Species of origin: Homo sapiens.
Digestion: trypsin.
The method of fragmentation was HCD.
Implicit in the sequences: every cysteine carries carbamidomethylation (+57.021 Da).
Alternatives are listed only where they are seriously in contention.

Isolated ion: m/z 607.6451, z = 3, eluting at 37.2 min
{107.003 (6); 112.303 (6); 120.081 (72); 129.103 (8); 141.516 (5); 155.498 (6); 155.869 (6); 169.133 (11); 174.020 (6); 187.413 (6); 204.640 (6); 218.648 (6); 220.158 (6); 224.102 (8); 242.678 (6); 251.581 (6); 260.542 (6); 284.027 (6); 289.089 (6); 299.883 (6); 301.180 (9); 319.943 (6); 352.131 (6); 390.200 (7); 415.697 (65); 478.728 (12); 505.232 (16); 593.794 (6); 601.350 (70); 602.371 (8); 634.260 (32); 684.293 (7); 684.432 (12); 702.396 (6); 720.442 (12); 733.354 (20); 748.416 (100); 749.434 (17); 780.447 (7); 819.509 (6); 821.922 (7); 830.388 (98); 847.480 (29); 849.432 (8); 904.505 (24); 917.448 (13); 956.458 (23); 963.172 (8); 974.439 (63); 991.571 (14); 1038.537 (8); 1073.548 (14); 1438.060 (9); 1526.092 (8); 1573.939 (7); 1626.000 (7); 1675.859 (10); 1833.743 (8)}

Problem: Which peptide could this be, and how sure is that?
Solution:
1. M[+15.9949]RIIAFVGSPVEDNEK, probability 99%

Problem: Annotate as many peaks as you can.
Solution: imm. F = 120.081, y1-H2O = 129.103, b5^2 = 301.180, y3 = 390.200, y7^2 = 415.697, y9-H2O^2 = 478.728, y4 = 505.232, b5 = 601.350, y5 = 634.260, b6 = 748.416, y7 = 830.388, b7 = 847.480, b8 = 904.505, y9 = 974.439

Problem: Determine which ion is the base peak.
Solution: The peak at m/z 748.416 is assigned to b6, which represents the first 6 residues (MRIIAF), charge 1+.

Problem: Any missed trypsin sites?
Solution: Total missed: 1 (after R2).

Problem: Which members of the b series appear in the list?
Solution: b5, b6, b7 and b8.

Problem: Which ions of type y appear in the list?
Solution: y3, y4, y5, y7 and y9.